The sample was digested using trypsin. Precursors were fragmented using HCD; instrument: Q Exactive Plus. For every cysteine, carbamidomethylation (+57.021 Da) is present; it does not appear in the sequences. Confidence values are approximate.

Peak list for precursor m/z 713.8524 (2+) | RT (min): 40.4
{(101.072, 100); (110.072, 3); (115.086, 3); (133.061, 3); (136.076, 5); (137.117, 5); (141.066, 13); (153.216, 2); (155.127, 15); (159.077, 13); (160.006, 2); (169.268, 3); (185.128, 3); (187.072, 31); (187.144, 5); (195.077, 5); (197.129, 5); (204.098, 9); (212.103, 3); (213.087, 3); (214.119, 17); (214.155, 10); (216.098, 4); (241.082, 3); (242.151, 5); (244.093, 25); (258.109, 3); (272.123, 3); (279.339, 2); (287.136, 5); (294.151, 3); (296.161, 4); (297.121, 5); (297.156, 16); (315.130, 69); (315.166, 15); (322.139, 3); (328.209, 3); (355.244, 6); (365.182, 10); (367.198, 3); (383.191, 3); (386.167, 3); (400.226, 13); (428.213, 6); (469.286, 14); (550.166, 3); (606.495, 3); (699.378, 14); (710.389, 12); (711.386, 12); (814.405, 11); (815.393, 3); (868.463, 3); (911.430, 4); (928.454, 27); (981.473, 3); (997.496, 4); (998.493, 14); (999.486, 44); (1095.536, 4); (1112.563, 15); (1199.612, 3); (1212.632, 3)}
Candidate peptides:
1. ADQLANDTENSLK[Label:13C(6)15N(2)]: 0.80
2. ADQLANDTENSIK[Label:13C(6)15N(2)]: 0.15
The sequence fits with Ile and with Leu.
Peak identities for the first candidate:
101.072: immonium Q
315.130: b3
999.486: y9
187.072: b2
928.454: y8
244.093: DQ internal
297.156: NSL-H2O internal
1112.563: y10
315.166: NSL internal
155.127: y1
469.286: y4
699.378: y6
159.077: a2
814.405: y7
214.155: QL-CO internal
355.244: y3
428.213: b4
287.136: a3
297.121: b3-H2O
137.117: y1-H2O
242.151: QL internal
216.098: DQ-CO internal
911.430: y8-NH3
1095.536: y10-NH3
981.473: y9-H2O
185.128: LA internal